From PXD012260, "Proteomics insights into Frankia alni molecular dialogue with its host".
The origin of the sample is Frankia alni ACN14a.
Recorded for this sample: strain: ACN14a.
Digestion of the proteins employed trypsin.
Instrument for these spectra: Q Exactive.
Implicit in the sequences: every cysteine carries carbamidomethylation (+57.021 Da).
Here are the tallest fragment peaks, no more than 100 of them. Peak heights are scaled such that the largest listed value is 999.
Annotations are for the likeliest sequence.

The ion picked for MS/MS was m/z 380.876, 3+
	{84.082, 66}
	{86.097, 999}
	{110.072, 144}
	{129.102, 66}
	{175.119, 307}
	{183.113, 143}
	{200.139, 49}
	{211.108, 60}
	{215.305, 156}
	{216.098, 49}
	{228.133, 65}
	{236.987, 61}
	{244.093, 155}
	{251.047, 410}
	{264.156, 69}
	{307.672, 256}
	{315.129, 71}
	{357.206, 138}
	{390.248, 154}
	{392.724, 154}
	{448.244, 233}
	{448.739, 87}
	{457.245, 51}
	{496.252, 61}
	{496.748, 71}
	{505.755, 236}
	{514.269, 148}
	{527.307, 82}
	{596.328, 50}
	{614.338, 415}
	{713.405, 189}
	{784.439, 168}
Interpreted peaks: y1 = 175.119; y3 = 390.248; y4 = 527.307; y4++ = 264.156; y5 = 614.338; y5++ = 307.672; y6 = 713.405; y6++ = 357.206; y7 = 784.439; y7++ = 392.724; y8++ = 457.245; y9++ = 514.269; b2 = 228.133; y5-H2O = 596.328; y8-H2O++ = 448.244; y8-NH3++ = 448.739; y9-NH3++ = 505.755; b2-NH3 = 211.108; a2 = 200.139; int. NE-CO = 216.098; int. NE = 244.093; int. NEA = 315.129; immonium K-NH3 = 84.082; immonium L/I = 86.097; immonium H = 110.072
Candidate: LNEAVSHSKR (confidence 0.99)
Matched intensity: 82%; Cleavages seen: 8 of 9; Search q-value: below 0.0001; Measured neutral mass: 1139.606 Da; Order not fixed by the main ion series: S8-K9